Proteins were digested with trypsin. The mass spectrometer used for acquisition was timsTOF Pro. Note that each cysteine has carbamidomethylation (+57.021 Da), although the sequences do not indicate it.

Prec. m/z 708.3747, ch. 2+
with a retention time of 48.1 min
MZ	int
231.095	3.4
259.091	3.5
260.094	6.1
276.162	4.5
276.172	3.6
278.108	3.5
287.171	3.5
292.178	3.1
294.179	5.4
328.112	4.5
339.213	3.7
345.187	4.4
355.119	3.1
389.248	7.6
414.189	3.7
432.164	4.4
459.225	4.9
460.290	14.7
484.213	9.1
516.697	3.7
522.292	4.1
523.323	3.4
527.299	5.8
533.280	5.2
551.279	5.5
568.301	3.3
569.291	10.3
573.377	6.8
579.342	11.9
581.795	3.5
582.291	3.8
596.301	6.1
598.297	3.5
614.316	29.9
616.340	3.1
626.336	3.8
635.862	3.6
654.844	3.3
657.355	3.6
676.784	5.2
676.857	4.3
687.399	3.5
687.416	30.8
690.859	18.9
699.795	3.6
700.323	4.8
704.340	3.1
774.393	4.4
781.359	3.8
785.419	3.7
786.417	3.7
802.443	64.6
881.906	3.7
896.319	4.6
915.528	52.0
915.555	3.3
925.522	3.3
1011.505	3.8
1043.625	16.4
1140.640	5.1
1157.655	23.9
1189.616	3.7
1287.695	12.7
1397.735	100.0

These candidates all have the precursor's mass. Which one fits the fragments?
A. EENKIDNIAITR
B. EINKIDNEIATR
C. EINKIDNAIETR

A. How many b and y ions does each candidate match? 12 for A, 2 for B and 1 for C.

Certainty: confident
Interpreted peaks: 802.443 = y_7, 915.528 = y_8, 687.416 = y_6, 614.316 = b_5, 1157.655 = y_10, 1043.625 = y_9, 460.290 = y_4, 579.342 = y_10^2, 484.213 = b_4-17, 389.248 = y_3, 573.377 = y_5, 596.301 = b_5-18, 1140.640 = y_10-17, 276.162 = y_2, 786.417 = y_7-17 isotope, 785.419 = y_7-17, 259.091 = b_2, 231.095 = a_2, 355.119 = b_3-18